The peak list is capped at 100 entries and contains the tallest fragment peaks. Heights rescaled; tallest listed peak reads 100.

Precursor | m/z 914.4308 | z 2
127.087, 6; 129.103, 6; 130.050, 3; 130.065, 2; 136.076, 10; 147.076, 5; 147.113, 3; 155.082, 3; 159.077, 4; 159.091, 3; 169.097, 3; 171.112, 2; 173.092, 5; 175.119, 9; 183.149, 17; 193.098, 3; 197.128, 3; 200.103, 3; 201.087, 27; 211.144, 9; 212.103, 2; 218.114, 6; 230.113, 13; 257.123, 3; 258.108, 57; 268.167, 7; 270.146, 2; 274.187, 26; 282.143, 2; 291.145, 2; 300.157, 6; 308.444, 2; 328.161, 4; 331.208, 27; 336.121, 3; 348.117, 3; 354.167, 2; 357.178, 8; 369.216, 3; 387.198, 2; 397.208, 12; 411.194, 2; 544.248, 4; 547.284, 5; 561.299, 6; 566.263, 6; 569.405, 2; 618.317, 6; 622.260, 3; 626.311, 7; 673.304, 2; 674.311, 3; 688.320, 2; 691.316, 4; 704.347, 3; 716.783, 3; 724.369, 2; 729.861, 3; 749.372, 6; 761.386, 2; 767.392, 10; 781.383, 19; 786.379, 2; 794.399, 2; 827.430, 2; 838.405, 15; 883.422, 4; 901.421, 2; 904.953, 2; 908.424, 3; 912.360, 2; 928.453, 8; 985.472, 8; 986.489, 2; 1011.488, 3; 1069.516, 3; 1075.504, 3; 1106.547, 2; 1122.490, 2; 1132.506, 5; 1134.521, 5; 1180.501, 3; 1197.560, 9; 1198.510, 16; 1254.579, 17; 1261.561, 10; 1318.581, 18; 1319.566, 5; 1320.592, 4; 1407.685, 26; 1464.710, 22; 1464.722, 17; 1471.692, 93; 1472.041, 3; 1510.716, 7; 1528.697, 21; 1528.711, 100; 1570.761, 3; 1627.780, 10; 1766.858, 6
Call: AEVPLGEM[+15.9949]FGYATD[+57.0215]VR, fair
Peaks accounted for: 175.12 is y1 | 274.19 is y2 | 547.28 is y4 | 618.32 is y5 | 781.38 is y6 | 838.41 is y7 | 985.47 is y8 | 1132.51 is y9 | 1261.56 is y10 | 1318.58 is y11 | 1528.71 is y13 | 1627.78 is y14 | 201.09 is b2 | 300.16 is b3 | 397.21 is b4 | 1197.56 is y10-CH4SO | 1254.58 is y11-CH4SO | 1464.71 is y13-CH4SO | 282.14 is b3-H2O | 173.09 is a2 | 369.22 is a4 | 268.17 is int(PLG) | 691.32 is int(PLGEM[+15.9949]F) | 136.08 is Imm-Y

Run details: Origin (species): Pseudomonas aeruginosa BWHPSA046. Conditions of this sample: strain: PAO1; material: total cell lysate; extract: streptavidin enrichment of desthiobiotin-clicked proteins. Protease: trypsin. Note that the instrument was Q Exactive Plus. Fragment peaks have been charge-reduced to 1+ wherever their charge could be determined.